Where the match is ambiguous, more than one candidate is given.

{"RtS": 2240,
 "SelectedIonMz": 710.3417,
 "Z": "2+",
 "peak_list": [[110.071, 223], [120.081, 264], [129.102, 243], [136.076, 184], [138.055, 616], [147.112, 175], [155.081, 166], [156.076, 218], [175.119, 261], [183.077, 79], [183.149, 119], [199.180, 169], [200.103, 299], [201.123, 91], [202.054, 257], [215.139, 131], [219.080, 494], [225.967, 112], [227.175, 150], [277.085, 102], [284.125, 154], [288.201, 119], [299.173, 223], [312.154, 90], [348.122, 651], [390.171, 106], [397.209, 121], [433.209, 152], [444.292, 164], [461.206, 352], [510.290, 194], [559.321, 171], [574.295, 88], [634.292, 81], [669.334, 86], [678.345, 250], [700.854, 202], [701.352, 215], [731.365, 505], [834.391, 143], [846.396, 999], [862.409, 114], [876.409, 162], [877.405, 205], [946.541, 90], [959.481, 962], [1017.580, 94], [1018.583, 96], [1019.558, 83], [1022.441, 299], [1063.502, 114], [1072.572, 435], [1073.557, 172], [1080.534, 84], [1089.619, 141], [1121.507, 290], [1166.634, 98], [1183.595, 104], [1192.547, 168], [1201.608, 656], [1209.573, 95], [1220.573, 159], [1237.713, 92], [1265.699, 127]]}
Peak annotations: y1 +R (175.119) | y2 +L (288.201) | y4 +GV (444.292) | y5 +D (559.321) | y7 +GD (731.365) | y8 +D (846.396) | y9 +L (959.481) | y10 +L (1072.572) | y11 +E (1201.608) | b2 +AM[+15.9949] (219.080) | b3 +E (348.122) | b4 +L (461.206) | b5 +L (574.295) | y11-H2O (1183.595) | b2-CH4SO (155.081) | b3-CH4SO (284.125) | b4-CH4SO (397.209) | b5-CH4SO (510.290) | a4 (433.209) | precursor-CH4SO^2+ (678.345) | int(LL-CO) (199.180) | int(LL) (227.175) | int(M[+15.9949]E) (277.085) | int(M[+15.9949]EL) (390.171)
Suggested sequence: AM[+15.9949]ELLDGDDGVLR
Match confidence: 0.99
PTMs: oxidation on M2
Formula: C58H98N16O23S
Calculated monoisotopic mass: 1418.6711 Da
Matched intensity: 53%
Backbone bonds with an ion: 9 of 12
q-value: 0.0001

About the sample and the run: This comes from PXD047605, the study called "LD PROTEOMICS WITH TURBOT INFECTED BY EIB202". Taxonomy: Scophthalmus maximus. The sample: material: liver lipid droplets; time: 48 hours post-injection; treatment: PBS injection (control). Protease for the digest: trypsin. MS instrument: Q Exactive HF | fragmentation: HCD.